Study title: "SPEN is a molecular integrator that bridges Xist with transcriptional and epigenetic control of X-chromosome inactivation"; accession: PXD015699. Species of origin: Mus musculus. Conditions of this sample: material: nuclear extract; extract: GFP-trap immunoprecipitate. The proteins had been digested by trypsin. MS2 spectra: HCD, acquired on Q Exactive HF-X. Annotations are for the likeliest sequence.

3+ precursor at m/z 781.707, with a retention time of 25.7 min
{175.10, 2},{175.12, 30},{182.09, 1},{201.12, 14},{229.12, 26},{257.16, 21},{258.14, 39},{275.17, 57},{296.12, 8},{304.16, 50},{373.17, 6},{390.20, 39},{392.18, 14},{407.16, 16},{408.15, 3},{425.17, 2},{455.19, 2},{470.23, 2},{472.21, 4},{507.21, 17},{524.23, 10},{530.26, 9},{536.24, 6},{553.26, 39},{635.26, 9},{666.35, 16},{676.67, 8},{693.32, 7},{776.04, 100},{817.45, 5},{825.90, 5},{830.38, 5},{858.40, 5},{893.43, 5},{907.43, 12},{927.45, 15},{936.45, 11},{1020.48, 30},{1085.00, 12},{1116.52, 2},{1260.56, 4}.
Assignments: 175.12 y_1; 304.16 y_2; 530.26 y_4; 693.32 y_5; 830.38 y_6; 1260.56 y_11; 936.45 y_17^2+; 676.67 y_18^3+; 472.21 b_4; 927.45 b_9; 825.90 b_16^2+; 907.43 b_17^2+; 1020.48 b_19^2+; 1085.00 b_20^2+; 455.19 b_4-NH3; 776.04 parent-NH3^3+
Sequences that fit:
#1 EGERGVIADRGSGTQHYPEER (confident, 99%)
Formula: C96H151N33O36
Theoretical neutral mass: 2342.0999 Da
Matched intensity: 46%
Cleavages seen: 9 of 20
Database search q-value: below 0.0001
Source protein: SAFB-like transcription modulator (Sltm, Q8CH25)
Protein positions: 928-948
Organism: Mus musculus
Precursor neutral mass: 2342.099 Da